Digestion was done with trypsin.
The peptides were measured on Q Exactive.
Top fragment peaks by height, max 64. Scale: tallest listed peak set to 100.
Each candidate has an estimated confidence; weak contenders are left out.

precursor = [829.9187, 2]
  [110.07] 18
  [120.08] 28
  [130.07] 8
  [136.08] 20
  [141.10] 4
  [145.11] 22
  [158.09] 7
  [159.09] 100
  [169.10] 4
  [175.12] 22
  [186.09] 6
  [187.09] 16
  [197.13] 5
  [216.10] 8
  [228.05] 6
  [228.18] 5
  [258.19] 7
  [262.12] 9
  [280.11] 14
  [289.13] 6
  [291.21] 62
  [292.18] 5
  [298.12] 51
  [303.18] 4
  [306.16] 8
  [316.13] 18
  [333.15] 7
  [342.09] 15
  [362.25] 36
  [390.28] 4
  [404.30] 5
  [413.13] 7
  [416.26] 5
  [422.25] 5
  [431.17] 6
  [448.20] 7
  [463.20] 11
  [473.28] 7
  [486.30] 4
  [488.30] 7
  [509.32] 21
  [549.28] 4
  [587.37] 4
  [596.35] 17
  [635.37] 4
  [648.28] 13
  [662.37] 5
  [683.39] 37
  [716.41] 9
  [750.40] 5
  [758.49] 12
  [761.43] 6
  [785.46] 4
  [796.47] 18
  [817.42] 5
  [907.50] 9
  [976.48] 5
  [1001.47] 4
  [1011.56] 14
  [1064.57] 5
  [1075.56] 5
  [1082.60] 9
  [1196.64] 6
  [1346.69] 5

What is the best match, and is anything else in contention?
[+42.0106]-SWFNASQLSSFAK[+144.1021], high, 99%

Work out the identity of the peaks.
159.09 = immonium W | 291.21 = y(1) | 298.12 = b(2)-H2O | 683.39 = y(5) | 362.25 = y(2) | 120.08 = immonium F | 145.11 = cleaved tag | 509.32 = y(3) | 796.47 = y(6) | 316.13 = b(2) | 596.35 = y(4) | 1011.56 = y(8) | 648.28 = b(5) | 463.20 = b(3) | 262.12 = internal FN | 907.50 = y(7)-NH3 | 1082.60 = y(9) | 216.10 = internal SQ | 333.15 = internal FNA | 158.09 = internal NA-CO | 448.20 = internal WFN | 186.09 = internal NA | 1196.64 = y(10)

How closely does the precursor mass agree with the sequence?
Expected m/z 829.9184; deviation +0.4 ppm.

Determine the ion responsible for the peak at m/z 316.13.
m/z 316.13: b(2), the first 2 residues (SW), charge 1+.